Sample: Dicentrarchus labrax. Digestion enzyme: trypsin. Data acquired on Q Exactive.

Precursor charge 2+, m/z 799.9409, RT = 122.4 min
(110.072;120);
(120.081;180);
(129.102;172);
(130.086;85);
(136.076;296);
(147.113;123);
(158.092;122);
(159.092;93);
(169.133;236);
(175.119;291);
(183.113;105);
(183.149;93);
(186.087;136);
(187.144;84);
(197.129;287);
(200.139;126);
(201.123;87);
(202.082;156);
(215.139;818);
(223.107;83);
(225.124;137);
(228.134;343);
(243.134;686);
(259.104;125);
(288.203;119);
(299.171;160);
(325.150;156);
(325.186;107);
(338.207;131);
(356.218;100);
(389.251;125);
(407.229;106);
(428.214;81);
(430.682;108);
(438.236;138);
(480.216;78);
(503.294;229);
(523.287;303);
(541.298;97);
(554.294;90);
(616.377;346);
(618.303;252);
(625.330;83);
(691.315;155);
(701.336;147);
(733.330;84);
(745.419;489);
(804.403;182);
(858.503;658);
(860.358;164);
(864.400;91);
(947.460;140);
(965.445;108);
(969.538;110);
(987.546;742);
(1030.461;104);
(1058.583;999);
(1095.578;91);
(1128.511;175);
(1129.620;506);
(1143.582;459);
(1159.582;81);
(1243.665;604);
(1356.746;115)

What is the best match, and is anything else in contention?
ELLNAAELELNTLR
Estimated confidence: very strong

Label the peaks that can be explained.
158.09 is y(1)-NH3; 175.12 is y(1); 186.09 is int. NA; 200.14 is int. LN-CO; 215.14 is a(2); 225.12 is b(2)-H2O; 228.13 is int. LN; 243.13 is b(2); 288.20 is y(2); 299.17 is int. LNA; 338.21 is b(3)-H2O; 356.22 is b(3); 389.25 is y(3); 503.29 is y(4); 523.29 is b(5)-H2O; 541.30 is b(5); 616.38 is y(5); 745.42 is y(6); 858.50 is y(7); 969.54 is y(8)-H2O; 987.55 is y(8); 1058.58 is y(9); 1129.62 is y(10); 1243.67 is y(11); 1356.75 is y(12)

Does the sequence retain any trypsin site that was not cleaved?
No, none.

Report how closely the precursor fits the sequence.
The error is -0.2 ppm relative to the theoretical m/z of 799.9410.

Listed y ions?
y1, y2, y3, y4, y5, y6, y7, y8, y9, y10, y11 and y12.

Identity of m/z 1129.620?
For m/z 1129.620, the assignment is y(10): the last 10 residues (AAELELNTLR), charge 1+.